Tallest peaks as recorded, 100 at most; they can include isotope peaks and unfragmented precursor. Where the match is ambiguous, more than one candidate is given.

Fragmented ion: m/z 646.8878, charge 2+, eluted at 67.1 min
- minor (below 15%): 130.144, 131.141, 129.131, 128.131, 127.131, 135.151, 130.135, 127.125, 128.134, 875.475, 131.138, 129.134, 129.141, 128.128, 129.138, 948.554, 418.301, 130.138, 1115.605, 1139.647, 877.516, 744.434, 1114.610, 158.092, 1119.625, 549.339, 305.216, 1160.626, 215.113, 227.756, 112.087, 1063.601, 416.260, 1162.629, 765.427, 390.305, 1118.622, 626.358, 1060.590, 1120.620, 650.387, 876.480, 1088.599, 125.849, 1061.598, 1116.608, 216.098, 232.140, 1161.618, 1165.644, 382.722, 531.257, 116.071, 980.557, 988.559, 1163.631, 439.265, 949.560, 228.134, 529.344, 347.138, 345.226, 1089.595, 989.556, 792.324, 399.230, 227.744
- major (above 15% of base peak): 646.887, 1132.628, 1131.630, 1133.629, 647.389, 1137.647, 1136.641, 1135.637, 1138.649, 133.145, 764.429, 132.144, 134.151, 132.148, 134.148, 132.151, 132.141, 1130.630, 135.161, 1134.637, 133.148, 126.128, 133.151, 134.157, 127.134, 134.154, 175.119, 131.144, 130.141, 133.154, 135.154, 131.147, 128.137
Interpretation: [+304.2071]-LMTNLALGR (prob. 99%)
Calculated monoisotopic mass: 1291.7607 Da
Explained intensity: 63%
Protein: Cytoplasmic tRNA 2-thiolation protein 2 (CTU2, Q2VPK5)
Position in protein: 275-283
Organism: Homo sapiens
Order not fixed by the main ion series: none
Peak labels: 112.087 (immonium R-NH3), 126.128 (reporter), 127.125 (reporter), 127.131 (reporter), 127.134 (reporter), 128.128 (reporter), 128.131 (reporter), 128.134 (reporter), 128.137 (reporter), 129.131 (reporter), 129.134 (reporter), 129.138 (reporter), 129.141 (reporter), 130.135 (reporter), 130.138 (reporter), 130.141 (reporter), 130.144 (reporter), 131.138 (reporter), 131.141 (reporter), 131.144 (reporter), 131.147 (reporter), 132.141 (reporter), 132.144 (reporter), 132.148 (reporter), 132.151 (reporter), 133.145 (reporter), 133.148 (reporter), 133.151 (reporter), 133.154 (reporter), 134.148 (reporter), 134.151 (reporter), 134.154 (reporter), 134.157 (reporter), 135.151 (reporter), 135.154 (reporter), 135.161 (reporter), 158.092 (y_1-NH3), 175.119 (y_1), 215.113 (y_2-NH3), 232.140 (y_2), 305.216 (tag ion), 345.226 (y_3), 347.138 (MTN internal), 390.305 (a_1), 399.230 (y_4-NH3), 416.260 (y_4), 418.301 (b_1), 529.344 (y_5), 549.339 (b_2), 626.358 (y_6-NH3), 646.887 (p²⁺), 647.389 (p²⁺ 13C), 650.387 (b_3), 744.434 (y_7), 764.429 (b_4), 765.427 (b_4 13C), 875.475 (y_8), 876.480 (y_8 13C), 877.516 (b_5), 948.554 (b_6), 949.560 (b_6 13C)

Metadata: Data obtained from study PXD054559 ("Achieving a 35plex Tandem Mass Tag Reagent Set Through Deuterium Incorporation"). The sample was prepared from Homo sapiens. Sample details: material: cells. Digestion was done with trypsin. The data were collected using HCD fragmentation.